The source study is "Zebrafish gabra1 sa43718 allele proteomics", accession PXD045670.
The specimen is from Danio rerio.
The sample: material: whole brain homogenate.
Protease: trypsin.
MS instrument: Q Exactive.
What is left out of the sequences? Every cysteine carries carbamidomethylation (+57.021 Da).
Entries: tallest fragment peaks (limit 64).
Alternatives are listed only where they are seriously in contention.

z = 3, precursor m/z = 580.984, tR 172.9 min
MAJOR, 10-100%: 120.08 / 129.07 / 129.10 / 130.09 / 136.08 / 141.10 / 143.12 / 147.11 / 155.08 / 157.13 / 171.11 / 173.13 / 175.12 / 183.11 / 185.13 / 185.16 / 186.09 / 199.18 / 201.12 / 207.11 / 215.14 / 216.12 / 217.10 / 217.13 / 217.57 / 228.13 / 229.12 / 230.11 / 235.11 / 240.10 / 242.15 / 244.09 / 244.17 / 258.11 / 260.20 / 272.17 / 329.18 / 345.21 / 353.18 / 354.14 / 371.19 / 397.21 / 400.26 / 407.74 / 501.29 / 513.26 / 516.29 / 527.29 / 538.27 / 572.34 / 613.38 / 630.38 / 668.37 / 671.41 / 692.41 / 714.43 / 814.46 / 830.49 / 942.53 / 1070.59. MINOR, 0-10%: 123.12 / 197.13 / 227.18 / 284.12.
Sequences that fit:
1) GIENVTVEDLVAGVTPK | very strong, 99%
Chemical formula: C76H129N19O27 | Calculated monoisotopic mass: 1739.9305 Da | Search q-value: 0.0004 | Taxon: Danio rerio | Measured neutral mass: 1739.930 Da
Labelled peaks:
y1-H2O+ 129.10
y1-NH3+ 130.09
a2+ 143.12
y1+ 147.11
b2+ 171.11
VAG internal 228.13
y5-H2O++ 242.15
y2+ 244.17
AGVT internal 329.18
y3+ 345.21
b5+ 513.26
y6+ 572.34
y7+ 671.41